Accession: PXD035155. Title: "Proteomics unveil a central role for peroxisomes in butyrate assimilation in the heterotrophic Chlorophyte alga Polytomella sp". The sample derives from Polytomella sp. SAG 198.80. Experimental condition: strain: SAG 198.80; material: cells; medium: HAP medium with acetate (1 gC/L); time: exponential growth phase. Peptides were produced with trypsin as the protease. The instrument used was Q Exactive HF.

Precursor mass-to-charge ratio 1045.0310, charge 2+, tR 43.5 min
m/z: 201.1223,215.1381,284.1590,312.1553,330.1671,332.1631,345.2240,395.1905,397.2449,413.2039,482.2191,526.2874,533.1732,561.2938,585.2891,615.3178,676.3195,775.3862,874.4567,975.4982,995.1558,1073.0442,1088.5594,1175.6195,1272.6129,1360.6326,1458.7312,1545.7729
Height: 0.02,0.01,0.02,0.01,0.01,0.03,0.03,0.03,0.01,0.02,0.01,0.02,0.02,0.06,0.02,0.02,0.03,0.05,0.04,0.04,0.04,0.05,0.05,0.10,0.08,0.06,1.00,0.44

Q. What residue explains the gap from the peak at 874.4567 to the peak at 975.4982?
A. Taking the difference yields 101.0415, in agreement with threonine (T), residue mass 101.0477.

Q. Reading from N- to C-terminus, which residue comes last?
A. Residue: arginine (R).

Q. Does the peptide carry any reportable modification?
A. Negative.

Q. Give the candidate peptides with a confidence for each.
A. ESLTLSPGESLTVVDTDIGR (0.99)

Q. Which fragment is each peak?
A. y3 = 345.2240, y5 = 561.2938, y6 = 676.3195, y7 = 775.3862, y8 = 874.4567, y9 = 975.4982, y11 = 1175.6195, y14 = 1458.7312, y15 = 1545.7729, b3 = 330.1671, b3-H2O = 312.1553, b4-H2O = 413.2039, b5-H2O = 526.2874, int. SL = 201.1223, int. LT = 215.1381